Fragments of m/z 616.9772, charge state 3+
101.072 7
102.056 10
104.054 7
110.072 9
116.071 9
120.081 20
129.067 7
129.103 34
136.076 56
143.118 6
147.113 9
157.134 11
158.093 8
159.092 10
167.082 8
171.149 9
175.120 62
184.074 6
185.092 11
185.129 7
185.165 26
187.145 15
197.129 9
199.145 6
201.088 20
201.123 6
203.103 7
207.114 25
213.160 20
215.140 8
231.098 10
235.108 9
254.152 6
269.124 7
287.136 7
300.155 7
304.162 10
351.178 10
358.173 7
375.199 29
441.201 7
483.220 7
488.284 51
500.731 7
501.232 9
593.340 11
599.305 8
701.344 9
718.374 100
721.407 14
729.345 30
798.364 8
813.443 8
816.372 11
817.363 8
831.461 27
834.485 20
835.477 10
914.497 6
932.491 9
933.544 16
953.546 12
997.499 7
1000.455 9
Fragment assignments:
ion	m/z
a2	101.07
imm E	102.06
b2	129.07
internal LA-CO	157.13
y1-NH3	158.09
y1	175.12
b4-NH3^2+	185.09
internal LA	185.13
internal TL-CO	187.15
internal TL-H2O	197.13
internal AE	201.09
internal LS	201.12
internal TT	203.10
internal TL	215.14
internal TE	231.10
y2-NH3	287.14
y2	304.16
y6-NH3^2+	351.18
y3-NH3	358.17
y3	375.20
b5-H2O	483.22
y4	488.28
b10-H2O^2+	500.73
b5	501.23
y6-NH3	701.34
y6	718.37
b7	729.35
b8-H2O	798.36
y7-H2O	813.44
b8	816.37
y7	831.46
y8-H2O	914.50
b10-H2O	1000.46
Leading candidate: AGEKDDLSTTLTELAER 0.99
Mods: none
Molecular formula: C76H129N21O32
Error: -0.8 ppm
Intensity explained: 57%
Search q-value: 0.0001
Protein: Uncharacterized protein (NCU01121, Q1K766)
Protein positions: 77-93
Species: Neurospora crassa
Neutral mass: 1847.910 Da

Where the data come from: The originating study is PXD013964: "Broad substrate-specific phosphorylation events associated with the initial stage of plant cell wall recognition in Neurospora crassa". In terms of species, the sample is from Neurospora crassa. Sample details: strain: FGSC 2489; genotype: wild type; medium: Vogel's salts, pre-grown on 2% sucrose; treatment: D-xylose; dose: 2 mM; time: 2 minute. The digest was prepared with trypsin. Acquisition instrument: Q Exactive.